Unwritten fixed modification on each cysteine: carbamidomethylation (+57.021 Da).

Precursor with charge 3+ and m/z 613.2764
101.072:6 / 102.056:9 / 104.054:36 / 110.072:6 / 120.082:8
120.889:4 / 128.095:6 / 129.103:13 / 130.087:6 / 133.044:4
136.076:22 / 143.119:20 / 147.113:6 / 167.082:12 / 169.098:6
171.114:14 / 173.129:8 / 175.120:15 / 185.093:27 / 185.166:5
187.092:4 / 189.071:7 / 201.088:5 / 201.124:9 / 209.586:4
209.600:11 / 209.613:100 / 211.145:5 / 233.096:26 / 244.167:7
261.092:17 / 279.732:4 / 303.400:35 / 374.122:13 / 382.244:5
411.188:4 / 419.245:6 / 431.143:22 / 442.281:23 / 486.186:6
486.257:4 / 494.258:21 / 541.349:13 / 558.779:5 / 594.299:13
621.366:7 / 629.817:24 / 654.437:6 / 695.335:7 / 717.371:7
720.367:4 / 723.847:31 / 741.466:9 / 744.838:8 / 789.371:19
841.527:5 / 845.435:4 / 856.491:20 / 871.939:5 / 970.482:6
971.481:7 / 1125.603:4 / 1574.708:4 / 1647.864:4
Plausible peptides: {"EMMGMAAEPGREELMR": "secure"}
PTMs: none
Formula: C73H124N22O25S4
Monoisotopic mass: 1836.7991 Da
From protein: Mitochondrial-processing peptidase subunit alpha (Mppa, Q7K3W2)
Residues: 441-456
Marked peaks: imm. M at 104.054; y13^2 at 723.847; a2 at 233.096; y11^2 at 629.817; b4-H2O at 431.143; y8^2 at 494.258; y14^2 at 789.371; b2 at 261.092; y1 at 175.120; y10^2 at 594.299; b3-H2O at 374.122; a1 at 102.056; y12^2 at 695.335; y8-NH3 13C at 971.481; y8-NH3 at 970.482; y3 at 419.245; y9^2 at 558.779

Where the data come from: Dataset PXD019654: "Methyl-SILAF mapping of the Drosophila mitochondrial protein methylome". The sample was sourced from Drosophila melanogaster. Protease for the digest: trypsin. The technique used to fragment the peptides was HCD.